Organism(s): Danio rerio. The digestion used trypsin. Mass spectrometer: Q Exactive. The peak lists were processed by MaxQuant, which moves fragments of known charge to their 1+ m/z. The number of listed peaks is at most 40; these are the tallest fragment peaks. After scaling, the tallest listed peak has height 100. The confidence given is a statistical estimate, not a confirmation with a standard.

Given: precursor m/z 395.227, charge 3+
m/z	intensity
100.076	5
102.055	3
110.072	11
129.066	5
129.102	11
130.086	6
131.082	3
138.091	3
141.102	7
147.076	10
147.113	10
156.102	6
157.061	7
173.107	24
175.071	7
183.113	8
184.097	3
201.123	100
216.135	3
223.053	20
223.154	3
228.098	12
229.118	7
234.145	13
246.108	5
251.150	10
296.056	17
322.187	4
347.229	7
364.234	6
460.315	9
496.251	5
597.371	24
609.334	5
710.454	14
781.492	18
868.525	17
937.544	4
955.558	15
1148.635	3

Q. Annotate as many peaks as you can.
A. 147.113 is y1 +K, 234.145 is y2 +S, 347.229 is y3 +L, 460.315 is y4 +L, 597.371 is y5 +H, 710.454 is y6 +L, 781.492 is y7 +A, 868.525 is y8 +S, 955.558 is y9 +S, 229.118 is b2 +DL, 129.102 is y1-H2O, 130.086 is y1-NH3, 216.135 is y2-H2O, 937.544 is y9-H2O, 201.123 is a2, 147.076 is int SS-CO, 157.061 is int SS-H2O, 175.071 is int SS, 223.154 is int LH-CO, 228.098 is int SSA-H2O, 246.108 is int SSA, 251.150 is int LH, 322.187 is int ALH, 364.234 is int LHL, 110.072 is imm(H)

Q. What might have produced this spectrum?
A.
- DLSSALHLLSK - secure

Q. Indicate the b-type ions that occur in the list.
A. b2.

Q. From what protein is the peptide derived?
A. Spectrin beta chain (sptbn2, A0AB32TRJ9), residues 672 to 682.

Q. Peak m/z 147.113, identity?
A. The peak at m/z 147.113 belongs to y1, i.e. the last residue (K), charge 1+.